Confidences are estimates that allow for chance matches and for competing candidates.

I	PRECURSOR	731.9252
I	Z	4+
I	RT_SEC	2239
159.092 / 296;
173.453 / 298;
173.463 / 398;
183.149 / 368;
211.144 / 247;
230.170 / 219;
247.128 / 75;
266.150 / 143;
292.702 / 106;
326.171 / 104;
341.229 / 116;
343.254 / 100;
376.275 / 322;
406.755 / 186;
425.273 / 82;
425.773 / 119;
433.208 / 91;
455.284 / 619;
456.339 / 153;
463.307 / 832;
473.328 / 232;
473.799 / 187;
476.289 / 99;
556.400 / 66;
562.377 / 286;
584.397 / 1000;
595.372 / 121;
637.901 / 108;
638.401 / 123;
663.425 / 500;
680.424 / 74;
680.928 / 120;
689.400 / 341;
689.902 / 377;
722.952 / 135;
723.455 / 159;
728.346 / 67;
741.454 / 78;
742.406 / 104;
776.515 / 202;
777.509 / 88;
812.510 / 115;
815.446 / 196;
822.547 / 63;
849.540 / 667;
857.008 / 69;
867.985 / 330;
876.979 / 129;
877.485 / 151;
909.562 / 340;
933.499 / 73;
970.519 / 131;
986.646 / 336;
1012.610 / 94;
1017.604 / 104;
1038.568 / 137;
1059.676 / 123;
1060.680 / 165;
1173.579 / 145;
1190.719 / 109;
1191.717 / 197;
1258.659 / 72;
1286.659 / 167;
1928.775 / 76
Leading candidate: [TMT6plex]-LLQPPAPIMPLDTNWPLLTVSK[TMT6plex] with a sodium ion in place of a proton (+21.982 Da); the site is not settled, strong
Source protein: Coatomer subunit alpha (COPA, P53621) | Location: 794-815 | Protein's organism: Homo sapiens
Annotated peaks: W immonium 159.092, int. PI-CO 183.149, int. PI 211.144, whole tag 230.170, int. PPA 266.150, b1 343.254, y1 376.275, int. PLLT 425.273, b2 456.339, y2 463.307, int. PPAPI 476.289, a3 556.400, y3 562.377, b3 584.397, y4 663.425, y5 776.515, b6 849.540, y13++ 867.985, y14++ 933.499, y7 986.646, y16++ 1038.568, b8 1059.676, b9 1190.719

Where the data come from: The sample material stems from Homo sapiens. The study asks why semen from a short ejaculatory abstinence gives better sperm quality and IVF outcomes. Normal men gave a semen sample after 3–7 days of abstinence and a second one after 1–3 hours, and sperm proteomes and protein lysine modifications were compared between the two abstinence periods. The sample: material: sperm from semen; clinical group: normal. The proteins had been digested by trypsin. The peptide ions were fragmented by HCD; the mass spectrometer was Orbitrap Fusion.